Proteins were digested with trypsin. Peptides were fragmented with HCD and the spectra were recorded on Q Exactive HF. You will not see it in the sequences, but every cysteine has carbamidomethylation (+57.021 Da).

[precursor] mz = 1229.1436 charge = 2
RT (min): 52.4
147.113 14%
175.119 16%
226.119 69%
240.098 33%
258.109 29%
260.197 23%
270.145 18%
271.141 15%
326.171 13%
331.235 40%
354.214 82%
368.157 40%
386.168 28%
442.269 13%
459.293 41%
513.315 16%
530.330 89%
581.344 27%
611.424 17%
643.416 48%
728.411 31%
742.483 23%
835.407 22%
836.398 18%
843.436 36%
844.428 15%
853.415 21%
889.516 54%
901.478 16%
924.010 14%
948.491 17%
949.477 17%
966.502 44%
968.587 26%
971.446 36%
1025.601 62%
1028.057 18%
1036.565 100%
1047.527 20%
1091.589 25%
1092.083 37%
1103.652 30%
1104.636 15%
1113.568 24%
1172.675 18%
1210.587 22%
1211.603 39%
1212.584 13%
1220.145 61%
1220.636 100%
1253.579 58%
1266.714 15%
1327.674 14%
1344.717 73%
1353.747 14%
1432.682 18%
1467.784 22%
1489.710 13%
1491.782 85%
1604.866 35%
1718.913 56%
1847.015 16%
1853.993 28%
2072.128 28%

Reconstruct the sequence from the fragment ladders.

The precursor m/z of 1229.1436 at charge 2+ translates to a neutral mass of 2456.273 Da.

y fragments, read from the C-terminus, starting with one water and one proton (19.018):
y1 147.113: +128.095 = K
y2 260.197: +113.084 = L/I
y3 331.235: +71.038 = A
y4 459.293: +128.058 = Q
y5 530.330: +71.037 = A
y6 643.416: +113.086 = L/I
y7 742.483: +99.067 = V
y9 968.587: +226.104 = a gap consistent with E + P
y10 1025.601: +57.014 = G
y11 1172.675: +147.074 = F
y13 1344.717: +172.042 = a gap consistent with D + G
y14 1491.782: +147.065 = F
y15 1604.866: +113.084 = L/I
y16 1718.913: +114.047 = N
y17 1847.015: +128.102 = K
y19 2072.128: +225.113 = a gap consistent with P + Q
MH+ exceeds the last y ion by 385.15, corresponding to a gap of unknown composition

For the b series, read from the N-terminus and start from a proton (1.007):
b2 258.109: +257.102 = a gap consistent with A + W, or C(+57.02) + P, or E + Q
b3 386.168: +128.059 = Q
b 853.415: +467.247 = a gap of unknown composition
b 966.502: +113.087 = L/I
b 1113.568: +147.066 = F
b 1432.682: +319.114 = a gap of unknown composition
b 1489.710: +57.028 = G

That gives [gap 257.102]Q[gap 225.113]KNLF[gap 172.042]FG[gap 226.104]VLAQALK; these steps do not settle the rest. L stands for leucine or isoleucine, which have the same mass.

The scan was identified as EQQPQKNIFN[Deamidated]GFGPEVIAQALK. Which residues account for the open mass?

EQ weighs 257.101, for the gap of 257.102.
PQ weighs 225.111, for the gap of 225.113.
N[Deamidated]G weighs 172.048, for the gap of 172.042.
PE weighs 226.095, for the gap of 226.104.
Peptide mass: 2456.270 Da (calculated).

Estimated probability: 90%
Matched peaks: 147.113 y1+; 226.119 internal-QP; 240.098 b2-H2O+; 258.109 b2+; 260.197 y2+; 271.141 internal-AQA; 326.171 internal-PEV; 331.235 y3+; 354.214 internal-PQK; 368.157 b3-H2O+; 386.168 b3+; 442.269 y4-NH3+; 459.293 y4+; 530.330 y5+; 581.344 internal-PQKNI; 643.416 y6+; 728.411 internal-PQKNIF; 742.483 y7+; 835.407 b7-H2O+; 836.398 b7-NH3+; 853.415 b7+; 924.010 y17++; 948.491 b8-H2O+; 949.477 b8-NH3+; 966.502 b8+; 968.587 y9+; 1025.601 y10+; 1028.057 y19-NH3++; 1036.565 y19++; 1091.589 y20-H2O++; 1092.083 y20-NH3++; 1113.568 b9+; 1172.675 y11+; 1210.587 b10-H2O+; 1220.145 parent-H2O++; 1220.636 parent-NH3++; 1344.717 y13+; 1432.682 b12+; 1489.710 b13+; 1491.782 y14+; 1604.866 y15+; 1718.913 y16+; 1847.015 y17+; 2072.128 y19+